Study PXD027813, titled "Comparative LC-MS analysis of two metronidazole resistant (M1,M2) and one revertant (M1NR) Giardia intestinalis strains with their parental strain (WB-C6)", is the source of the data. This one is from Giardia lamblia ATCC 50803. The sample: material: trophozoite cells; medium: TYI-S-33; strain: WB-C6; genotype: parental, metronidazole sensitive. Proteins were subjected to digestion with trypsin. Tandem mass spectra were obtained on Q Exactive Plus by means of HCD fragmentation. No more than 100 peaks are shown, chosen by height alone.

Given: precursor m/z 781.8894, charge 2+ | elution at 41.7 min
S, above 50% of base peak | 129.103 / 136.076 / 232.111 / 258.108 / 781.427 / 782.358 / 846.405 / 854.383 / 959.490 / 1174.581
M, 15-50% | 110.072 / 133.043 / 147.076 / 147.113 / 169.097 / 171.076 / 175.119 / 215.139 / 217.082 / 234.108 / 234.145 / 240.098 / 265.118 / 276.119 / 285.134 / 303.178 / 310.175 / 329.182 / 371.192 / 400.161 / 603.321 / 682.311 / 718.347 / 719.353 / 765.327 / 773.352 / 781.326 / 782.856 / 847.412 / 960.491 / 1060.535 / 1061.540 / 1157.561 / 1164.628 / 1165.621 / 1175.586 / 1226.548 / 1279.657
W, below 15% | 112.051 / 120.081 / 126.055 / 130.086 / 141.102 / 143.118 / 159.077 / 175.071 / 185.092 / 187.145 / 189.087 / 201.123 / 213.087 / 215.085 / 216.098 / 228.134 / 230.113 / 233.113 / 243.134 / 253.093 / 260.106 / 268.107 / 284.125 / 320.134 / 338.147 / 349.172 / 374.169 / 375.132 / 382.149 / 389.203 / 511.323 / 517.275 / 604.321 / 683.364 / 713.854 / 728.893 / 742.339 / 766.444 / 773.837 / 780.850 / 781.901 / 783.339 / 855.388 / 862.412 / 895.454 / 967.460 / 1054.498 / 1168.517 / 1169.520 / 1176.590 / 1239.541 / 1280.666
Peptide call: SSTLNTLQDSNVQR
Reliability: very strong
Close rivals: none
Mods: none; Error: -3.4 ppm; Matched intensity: 33%; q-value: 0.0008; Protein: Uncharacterized protein (GL50803_0017405, D3KGL0); Taxon: Giardia intestinalis; Measured neutral mass: 1561.764 Da; Order not shown by the fragments: S10-V12
Marked peaks: 147.076 a2, 175.071 b2, 175.119 y1, 258.108 b3-H2O, 276.119 b3, 303.178 y2, 329.182 TLN internal, 371.192 b4-H2O, 389.203 b4, 603.321 y5, 604.321 y5 M+1, 718.347 y6, 719.353 y6 M+1, 846.405 y7, 847.412 y7 M+1, 959.490 y8, 960.491 y8 M+1, 1060.535 y9, 1061.540 y9 M+1, 1157.561 y10-NH3, 1174.581 y10, 1175.586 y10 M+1, 1176.590 y10 M+2